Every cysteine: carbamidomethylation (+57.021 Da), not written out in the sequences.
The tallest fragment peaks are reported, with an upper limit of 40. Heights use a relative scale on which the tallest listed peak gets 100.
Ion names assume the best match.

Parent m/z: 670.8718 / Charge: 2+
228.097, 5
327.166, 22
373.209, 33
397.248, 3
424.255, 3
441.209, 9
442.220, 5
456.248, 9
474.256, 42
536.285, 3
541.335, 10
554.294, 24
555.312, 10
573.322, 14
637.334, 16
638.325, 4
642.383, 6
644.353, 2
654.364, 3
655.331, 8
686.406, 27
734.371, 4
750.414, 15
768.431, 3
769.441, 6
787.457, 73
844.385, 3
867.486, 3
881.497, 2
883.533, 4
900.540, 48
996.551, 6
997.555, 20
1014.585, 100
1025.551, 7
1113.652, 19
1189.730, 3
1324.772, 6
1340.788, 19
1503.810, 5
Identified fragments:
373.209  y3
474.256  y4
573.322  y5
686.406  y6
787.457  y7
900.540  y8
1014.585  y9
1113.652  y10
228.097  b3
327.166  b4
441.209  b5
554.294  b6
768.431  b8
867.486  b9
456.248  y4-H2O
555.312  y5-H2O
769.441  y7-H2O
997.555  y9-NH3
536.285  b6-H2O
637.334  b7-H2O
750.414  b8-H2O
Sequence: [Formyl]-GAAVNLTLVTPEK, probability 80%
Measured neutral mass: 1339.729 Da

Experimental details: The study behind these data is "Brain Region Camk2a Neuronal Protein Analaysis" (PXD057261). Organism of origin: Mus musculus. Sample details: extract: BONCAT-labelled protein enrichment (DBCO beads). Protease: trypsin. Run on timsTOF Pro.